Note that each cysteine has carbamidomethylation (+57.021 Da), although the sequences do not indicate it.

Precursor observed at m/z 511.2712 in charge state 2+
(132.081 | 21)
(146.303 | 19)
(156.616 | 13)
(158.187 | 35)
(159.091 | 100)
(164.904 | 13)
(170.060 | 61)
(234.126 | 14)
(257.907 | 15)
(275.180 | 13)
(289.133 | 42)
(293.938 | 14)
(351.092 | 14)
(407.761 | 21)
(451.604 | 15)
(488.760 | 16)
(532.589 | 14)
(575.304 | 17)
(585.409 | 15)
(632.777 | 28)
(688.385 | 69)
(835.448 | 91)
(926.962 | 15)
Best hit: WFLDALEK (90%)
Modifications: none | Theoretical neutral mass: 1020.5280 Da | Bond coverage: 3 of 7 | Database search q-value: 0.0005 | From protein: Cell division cycle protein 16 homolog (CDC16, Q13042) | Measured neutral mass: 1020.528 Da | Residues the ladder does not order: D4-K8
Fragment matches:
(132.081 | 21) = unknown
(146.303 | 19) = unknown
(156.616 | 13) = unknown
(158.187 | 35) = unknown
(159.091 | 100) = immonium W
(164.904 | 13) = unknown
(170.060 | 61) = unknown
(234.126 | 14) = unknown
(257.907 | 15) = unknown
(275.180 | 13) = unknown
(289.133 | 42) = unknown
(293.938 | 14) = unknown
(351.092 | 14) = unknown
(407.761 | 21) = unknown
(451.604 | 15) = unknown
(488.760 | 16) = unknown
(532.589 | 14) = unknown
(575.304 | 17) = y5
(585.409 | 15) = unknown
(632.777 | 28) = unknown
(688.385 | 69) = y6
(835.448 | 91) = y7
(926.962 | 15) = unknown

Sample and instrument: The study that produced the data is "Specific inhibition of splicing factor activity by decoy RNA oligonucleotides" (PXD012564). Sample source (organism): Homo sapiens. Conditions of this sample: strain: HEK293; material: nuclear extract; extract: biotinylated RNA oligonucleotide pull-down. The peptides result from digestion with trypsin. Acquisition instrument: Q Exactive. Fragment peaks have been charge-reduced to 1+ wherever their charge could be determined.